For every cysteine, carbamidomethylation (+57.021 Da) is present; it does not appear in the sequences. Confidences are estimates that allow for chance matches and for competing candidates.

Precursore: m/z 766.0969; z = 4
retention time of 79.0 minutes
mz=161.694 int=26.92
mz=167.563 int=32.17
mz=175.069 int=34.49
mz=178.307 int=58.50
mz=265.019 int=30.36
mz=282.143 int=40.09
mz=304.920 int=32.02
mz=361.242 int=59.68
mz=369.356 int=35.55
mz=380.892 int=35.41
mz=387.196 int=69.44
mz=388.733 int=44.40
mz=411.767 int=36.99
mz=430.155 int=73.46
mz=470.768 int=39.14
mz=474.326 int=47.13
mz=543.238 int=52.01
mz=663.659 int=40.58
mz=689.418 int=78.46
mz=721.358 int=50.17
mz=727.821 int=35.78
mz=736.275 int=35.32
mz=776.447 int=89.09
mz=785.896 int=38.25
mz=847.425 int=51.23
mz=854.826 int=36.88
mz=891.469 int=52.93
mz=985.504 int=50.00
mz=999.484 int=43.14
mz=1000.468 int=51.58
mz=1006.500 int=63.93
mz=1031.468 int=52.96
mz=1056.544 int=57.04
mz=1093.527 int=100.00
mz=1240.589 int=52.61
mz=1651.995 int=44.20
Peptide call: DGEQIEQEEDDEKYIFSDDSSQLTIK
Match probability: 0.90
Elemental formula: C129H197N31O55
Monoisotopic mass: 3060.3571 Da
Precursor mass error: +0.4 ppm
Bond coverage: 11 of 25
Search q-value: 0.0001
Source protein: Neural cell adhesion molecule 1 (NCAM1, P13591)
Residues: 250-275
Taxon: Homo sapiens
Precursor neutral mass: 3060.358 Da
Residues the ladder does not order: D1-Q4, E6-Y14, S21-Q22, T24-K26
Assignments: 175.07 internal SS, 361.24 y3, 388.73 y7++, 430.16 b4, 474.33 y4, 543.24 b5, 689.42 y6, 776.45 y7, 854.83 b14++, 891.47 y8, 1006.50 y9, 1093.53 y10, 1240.59 y11

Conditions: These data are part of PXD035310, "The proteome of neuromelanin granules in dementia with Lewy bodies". The sample was taken from Homo sapiens. Enzymatic digestion was performed using trypsin. Instrument used: Orbitrap Fusion Lumos. Fragmentation used: HCD.